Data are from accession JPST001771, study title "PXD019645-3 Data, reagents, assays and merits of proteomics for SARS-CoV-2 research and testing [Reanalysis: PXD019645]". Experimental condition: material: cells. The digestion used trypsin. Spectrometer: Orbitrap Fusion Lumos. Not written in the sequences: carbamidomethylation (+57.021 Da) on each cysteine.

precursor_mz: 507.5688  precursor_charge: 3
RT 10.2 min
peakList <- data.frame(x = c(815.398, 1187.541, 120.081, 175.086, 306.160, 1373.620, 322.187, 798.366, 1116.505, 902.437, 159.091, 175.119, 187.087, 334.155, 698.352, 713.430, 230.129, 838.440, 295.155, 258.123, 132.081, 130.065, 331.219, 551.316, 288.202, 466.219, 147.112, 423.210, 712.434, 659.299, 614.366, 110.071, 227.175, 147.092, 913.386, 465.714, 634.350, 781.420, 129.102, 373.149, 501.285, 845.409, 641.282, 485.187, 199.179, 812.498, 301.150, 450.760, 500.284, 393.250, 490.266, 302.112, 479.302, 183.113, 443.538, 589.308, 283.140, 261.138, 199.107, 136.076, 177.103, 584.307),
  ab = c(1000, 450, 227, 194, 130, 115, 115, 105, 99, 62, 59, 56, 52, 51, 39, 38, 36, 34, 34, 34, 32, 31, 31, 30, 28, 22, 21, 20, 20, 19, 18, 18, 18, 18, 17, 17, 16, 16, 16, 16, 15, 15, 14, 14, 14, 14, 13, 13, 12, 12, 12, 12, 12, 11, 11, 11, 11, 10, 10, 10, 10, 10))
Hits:
#1 FWAWDPEEERR (0.99)
PTMs: none
Error: +0.1 ppm
Cleavages seen: 8 of 10
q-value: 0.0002
Measured neutral mass: 1519.685 Da
Stretches of unproven order: P6-E7
Annotation: 175.119 is y1, 331.219 is y2, 589.308 is y4, 295.155 is y4++, 815.398 is y6, 465.714 is y7++, 1116.505 is y8, 1187.541 is y9, 1373.620 is y10, 334.155 is b2, 798.366 is y6-NH3, 306.160 is a2, 230.129 is int. WA-CO, 258.123 is int. WA, 302.112 is int. WD, 373.149 is int. AWD, 485.187 is int. PEEE, 120.081 is immonium F, 159.091 is immonium W